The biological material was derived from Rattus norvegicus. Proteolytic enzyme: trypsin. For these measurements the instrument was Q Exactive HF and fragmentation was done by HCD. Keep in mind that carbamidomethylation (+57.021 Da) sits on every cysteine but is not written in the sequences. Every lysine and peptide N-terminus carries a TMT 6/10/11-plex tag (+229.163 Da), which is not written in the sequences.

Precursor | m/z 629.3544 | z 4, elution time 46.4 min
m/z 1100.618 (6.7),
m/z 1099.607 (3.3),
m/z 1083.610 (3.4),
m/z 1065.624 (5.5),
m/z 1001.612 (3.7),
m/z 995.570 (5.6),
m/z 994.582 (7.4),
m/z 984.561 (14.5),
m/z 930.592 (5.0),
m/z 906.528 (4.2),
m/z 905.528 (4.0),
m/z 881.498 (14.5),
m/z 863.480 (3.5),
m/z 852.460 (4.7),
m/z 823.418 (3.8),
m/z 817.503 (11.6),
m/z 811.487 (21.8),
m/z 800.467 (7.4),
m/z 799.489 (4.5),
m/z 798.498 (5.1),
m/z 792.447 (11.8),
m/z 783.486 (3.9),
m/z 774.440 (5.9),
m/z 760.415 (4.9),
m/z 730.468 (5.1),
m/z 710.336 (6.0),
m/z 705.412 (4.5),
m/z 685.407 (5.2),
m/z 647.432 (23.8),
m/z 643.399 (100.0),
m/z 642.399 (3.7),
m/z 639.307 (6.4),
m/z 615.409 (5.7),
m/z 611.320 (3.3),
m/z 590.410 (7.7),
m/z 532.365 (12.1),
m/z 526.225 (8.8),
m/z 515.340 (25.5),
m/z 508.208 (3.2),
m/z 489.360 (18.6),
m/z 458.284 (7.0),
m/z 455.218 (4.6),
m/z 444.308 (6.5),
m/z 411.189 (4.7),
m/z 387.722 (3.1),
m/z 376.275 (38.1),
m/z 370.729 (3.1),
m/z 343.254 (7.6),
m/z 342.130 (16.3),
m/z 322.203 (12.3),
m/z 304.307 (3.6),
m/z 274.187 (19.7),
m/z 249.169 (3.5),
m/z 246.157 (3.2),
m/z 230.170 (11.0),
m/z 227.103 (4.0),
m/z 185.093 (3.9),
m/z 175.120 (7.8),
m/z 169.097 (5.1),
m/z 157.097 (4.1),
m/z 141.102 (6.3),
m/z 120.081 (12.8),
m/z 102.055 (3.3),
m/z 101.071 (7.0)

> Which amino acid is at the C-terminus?
Lysine, symbol K.

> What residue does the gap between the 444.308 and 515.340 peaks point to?
A difference of 71.032 is observed; it matches alanine (A), residue mass 71.037.

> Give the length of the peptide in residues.
20 residues.

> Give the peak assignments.
643.399 [b4]; 376.275 [y1]; 515.340 [b3]; 647.432 [y4]; 811.487 [b6]; 489.360 [y2]; 342.130 [internal-PED]; 881.498 [y6]; 817.503 [y6-CH4SO]; 230.170 [whole tag]; 590.410 [y3]; 343.254 [b1]; 994.582 [y7]; 101.071 [imm(Q)]; 444.308 [b2]; 141.102 [internal-PA-CO]; 995.570 [b8]; 1065.624 [y8]; 730.468 [y5-CH4SO]; 169.097 [internal-PA]; 760.415 [y12 2+]; 411.189 [internal-PSPE]; 852.460 [y14 2+]; 157.097 [internal-PS-CO]; 227.103 [internal-PE]; 185.093 [internal-PS]; 863.480 [y6-H2O]; 102.055 [imm(E)]

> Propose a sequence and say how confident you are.
LTAQPAPSPEDLALSM(+15.99)GTIK - 99%

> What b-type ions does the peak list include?
b1, b2, b3, b4, b6 and b8.

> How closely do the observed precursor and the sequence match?
The error is +2.7 ppm, given a calculated m/z of 629.3527.